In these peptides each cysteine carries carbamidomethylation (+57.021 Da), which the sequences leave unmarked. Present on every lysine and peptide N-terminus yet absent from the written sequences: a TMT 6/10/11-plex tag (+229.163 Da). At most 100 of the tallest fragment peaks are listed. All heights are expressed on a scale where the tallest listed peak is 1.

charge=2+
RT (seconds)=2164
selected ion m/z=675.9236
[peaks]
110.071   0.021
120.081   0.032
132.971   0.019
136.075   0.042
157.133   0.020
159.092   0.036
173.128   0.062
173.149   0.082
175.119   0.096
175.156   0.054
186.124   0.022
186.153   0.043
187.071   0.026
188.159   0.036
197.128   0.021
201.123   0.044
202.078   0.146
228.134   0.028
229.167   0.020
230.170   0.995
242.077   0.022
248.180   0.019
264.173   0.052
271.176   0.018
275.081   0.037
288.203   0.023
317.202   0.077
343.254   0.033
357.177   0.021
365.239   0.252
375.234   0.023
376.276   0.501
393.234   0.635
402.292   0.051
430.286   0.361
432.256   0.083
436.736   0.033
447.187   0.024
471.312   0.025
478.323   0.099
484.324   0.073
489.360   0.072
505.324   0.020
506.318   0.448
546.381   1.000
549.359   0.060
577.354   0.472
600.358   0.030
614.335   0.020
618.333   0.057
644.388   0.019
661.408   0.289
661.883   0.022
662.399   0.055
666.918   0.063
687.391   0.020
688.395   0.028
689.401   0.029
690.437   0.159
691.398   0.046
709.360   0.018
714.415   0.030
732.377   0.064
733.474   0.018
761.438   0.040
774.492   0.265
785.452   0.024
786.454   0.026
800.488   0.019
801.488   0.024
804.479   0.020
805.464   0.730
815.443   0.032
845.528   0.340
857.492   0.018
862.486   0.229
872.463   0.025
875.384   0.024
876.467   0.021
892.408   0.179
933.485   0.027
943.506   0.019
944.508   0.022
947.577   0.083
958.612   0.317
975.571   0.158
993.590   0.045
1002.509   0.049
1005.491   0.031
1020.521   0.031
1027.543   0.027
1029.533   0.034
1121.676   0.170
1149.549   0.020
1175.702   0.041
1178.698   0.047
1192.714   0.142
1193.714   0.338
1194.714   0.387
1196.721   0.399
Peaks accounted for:
- 136.075: Imm-Y
- 230.170: tag ion
- 357.177: int(ALN[+0.9840]G)
- 365.239: a1
- 376.276: y1
- 393.234: b1
- 478.323: a2
- 489.360: y2
- 506.318: b2
- 546.381: y3
- 549.359: a3
- 577.354: b3
- 661.408: y4
- 666.918: prec-18^2
- 690.437: b4
- 774.492: y5
- 805.464: b5
- 845.528: y6
- 862.486: b6
- 947.577: a7
- 958.612: y7
- 975.571: b7
Proposed peptide: YLALN[+0.9840]GIK (confident)
Elemental formula: C58[13C]8H109N11[15N]2O16
Calculated monoisotopic mass: 1349.8324 Da
Error: +0.2 ppm
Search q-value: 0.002
Protein: Aminopeptidase N (EU348_04220, A0A411DJC4)
Position in protein: 586-593

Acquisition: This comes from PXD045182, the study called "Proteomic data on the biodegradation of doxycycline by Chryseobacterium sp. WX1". The sample under study is from Chryseobacterium sp. P567. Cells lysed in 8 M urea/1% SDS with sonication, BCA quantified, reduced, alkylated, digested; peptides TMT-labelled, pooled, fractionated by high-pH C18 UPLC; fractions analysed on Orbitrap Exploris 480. The sample: strain: WX1; material: cells; time: 24 h; medium: doxycycline degradation medium. Protease: trypsin. Data were collected with HCD fragmentation on Orbitrap Exploris 480.